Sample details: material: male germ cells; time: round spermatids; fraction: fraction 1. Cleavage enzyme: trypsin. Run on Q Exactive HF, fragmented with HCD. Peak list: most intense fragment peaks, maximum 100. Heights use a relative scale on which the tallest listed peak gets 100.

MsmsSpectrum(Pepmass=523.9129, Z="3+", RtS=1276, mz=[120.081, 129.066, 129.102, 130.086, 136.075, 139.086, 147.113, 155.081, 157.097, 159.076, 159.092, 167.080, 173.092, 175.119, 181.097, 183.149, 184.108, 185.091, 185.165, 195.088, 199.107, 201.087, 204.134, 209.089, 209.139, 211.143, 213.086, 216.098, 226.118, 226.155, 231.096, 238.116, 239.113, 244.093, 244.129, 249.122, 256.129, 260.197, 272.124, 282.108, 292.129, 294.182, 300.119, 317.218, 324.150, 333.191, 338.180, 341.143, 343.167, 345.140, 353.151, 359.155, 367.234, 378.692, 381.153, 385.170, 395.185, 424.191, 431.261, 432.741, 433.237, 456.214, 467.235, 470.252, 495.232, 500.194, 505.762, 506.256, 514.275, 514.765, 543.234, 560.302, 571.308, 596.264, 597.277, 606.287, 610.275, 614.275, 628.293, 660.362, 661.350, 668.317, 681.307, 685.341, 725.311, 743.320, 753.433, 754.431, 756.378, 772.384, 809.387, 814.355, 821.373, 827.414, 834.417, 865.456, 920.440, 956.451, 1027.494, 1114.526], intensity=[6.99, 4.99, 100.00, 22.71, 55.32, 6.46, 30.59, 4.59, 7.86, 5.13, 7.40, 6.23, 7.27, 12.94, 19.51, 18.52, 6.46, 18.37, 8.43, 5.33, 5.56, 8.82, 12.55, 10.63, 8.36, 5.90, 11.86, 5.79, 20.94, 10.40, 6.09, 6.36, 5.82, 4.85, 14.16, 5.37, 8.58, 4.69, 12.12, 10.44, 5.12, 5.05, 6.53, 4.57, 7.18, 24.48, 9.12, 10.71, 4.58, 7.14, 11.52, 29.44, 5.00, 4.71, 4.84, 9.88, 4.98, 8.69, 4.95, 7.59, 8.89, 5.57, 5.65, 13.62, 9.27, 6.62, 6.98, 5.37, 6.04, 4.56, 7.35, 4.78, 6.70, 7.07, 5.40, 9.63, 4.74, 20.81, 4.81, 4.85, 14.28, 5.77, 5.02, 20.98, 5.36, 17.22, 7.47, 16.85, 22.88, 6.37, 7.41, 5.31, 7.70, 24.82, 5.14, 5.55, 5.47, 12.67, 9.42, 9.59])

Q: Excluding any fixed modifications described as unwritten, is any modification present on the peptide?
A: No reportable modification.

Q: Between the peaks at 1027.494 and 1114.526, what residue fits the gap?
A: The step is 87.032; serine (S) has residue mass 87.032 and matches it.

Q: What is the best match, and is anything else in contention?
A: DKDPSAEAANTHWK - confident, 99%

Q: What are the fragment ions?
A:
mz,ion
129.102,y1-H2O
147.113,y1
359.155,b3
827.414,y7
333.191,y2
756.378,y6
130.086,y1-NH3
685.341,y5
226.118,b2-H2O
614.275,b6
743.320,b7
244.129,b2
470.252,y3
956.451,y8
272.124,b5++
341.143,b3-H2O
282.108,internal DPS-H2O
385.170,internal PSAE
606.287,y11++
1114.526,y10
1027.494,y9
424.191,internal ANTH
256.129,internal PSA
159.092,imm. W
596.264,b6-H2O
300.119,internal DPS
238.116,internal PSA-H2O
668.317,y5-NH3
725.311,b7-H2O
814.355,b8
610.275,b12-H2O++
378.692,y6++

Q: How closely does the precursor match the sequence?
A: The mass error is -3.2 ppm, as the calculated m/z is 523.9146.